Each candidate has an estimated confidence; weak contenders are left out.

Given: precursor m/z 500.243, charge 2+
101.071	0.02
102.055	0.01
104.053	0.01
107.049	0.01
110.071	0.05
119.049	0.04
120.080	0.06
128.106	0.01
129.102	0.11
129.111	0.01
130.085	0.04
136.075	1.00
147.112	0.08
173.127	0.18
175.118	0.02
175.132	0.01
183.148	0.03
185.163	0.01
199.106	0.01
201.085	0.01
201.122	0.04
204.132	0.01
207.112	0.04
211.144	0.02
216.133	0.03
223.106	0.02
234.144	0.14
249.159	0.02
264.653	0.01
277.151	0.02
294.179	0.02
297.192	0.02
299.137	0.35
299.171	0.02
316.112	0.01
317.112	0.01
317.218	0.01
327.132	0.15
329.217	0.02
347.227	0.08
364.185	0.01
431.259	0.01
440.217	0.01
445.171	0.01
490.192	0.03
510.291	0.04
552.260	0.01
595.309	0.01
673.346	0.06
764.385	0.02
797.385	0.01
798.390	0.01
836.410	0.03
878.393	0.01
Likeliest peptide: YYYYLSK
Conf.: 99%
Chemical formula: C51H66N8O13
Calculated mass: 998.4749 Da
Bond coverage: 6 of 6
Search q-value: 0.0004
Protein: Proteasome regulatory particle lid subunit (DASC09_028300, A0AAV5QLU2)
Location: 236-242
Neutral mass: 998.471 Da
Residues whose order the peaks leave open: none
Peak assignments: immonium Y (136.075); a2 (299.137); int. LS-CO (173.127); b2 (327.132); y2 (234.144); y1-H2O (129.102); y1 (147.112); y3 (347.227); y5 (673.346); int. LS (201.122); y4 (510.291); y1-NH3 (130.085); y2-H2O (216.133); b3 (490.192); y6 (836.410); int. YL-CO (249.159); int. YL (277.151); y3-H2O (329.217); int. YYL (440.217); int. YLS (364.185)

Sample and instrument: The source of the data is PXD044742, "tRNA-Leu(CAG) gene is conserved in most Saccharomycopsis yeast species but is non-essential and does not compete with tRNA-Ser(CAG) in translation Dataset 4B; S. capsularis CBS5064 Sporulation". This one is from Saccharomycopsis capsularis. Conditions of this sample: strain: CBS 5064; material: cells; treatment: sporulation conditions; medium: YM agar; time: 24 days at 25 °C. enzyme=trypsin. Acquisition: HCD on Q Exactive.